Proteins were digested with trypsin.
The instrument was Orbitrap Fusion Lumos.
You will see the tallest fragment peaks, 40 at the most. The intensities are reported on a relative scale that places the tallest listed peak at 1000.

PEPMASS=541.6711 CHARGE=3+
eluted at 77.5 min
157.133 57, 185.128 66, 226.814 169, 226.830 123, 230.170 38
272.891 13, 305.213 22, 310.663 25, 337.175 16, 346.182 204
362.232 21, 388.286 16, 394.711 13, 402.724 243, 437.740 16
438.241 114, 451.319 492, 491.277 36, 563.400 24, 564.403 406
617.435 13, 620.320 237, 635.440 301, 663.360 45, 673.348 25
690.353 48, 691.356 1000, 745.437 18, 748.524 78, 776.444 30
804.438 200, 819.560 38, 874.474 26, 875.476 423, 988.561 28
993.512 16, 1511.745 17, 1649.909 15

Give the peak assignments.
int AI-28 (157.133); int AI (185.128); whole tag (305.213); b1 (362.232); y1 (451.319); b2 (491.277); y2 (564.403); b3 (620.320); y3 (635.440); a4 (663.360); b4-18 (673.348); b4 (691.356); y4 (748.524); a5 (776.444); b5 (804.438); y5 (819.560); b6 (875.476); b7 (988.561)

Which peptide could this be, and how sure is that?
[+304.2071]-GEEAIALALK[+304.2071]
Posterior probability: 0.99

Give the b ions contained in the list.
b1, b2, b3, b4, b5, b6 and b7.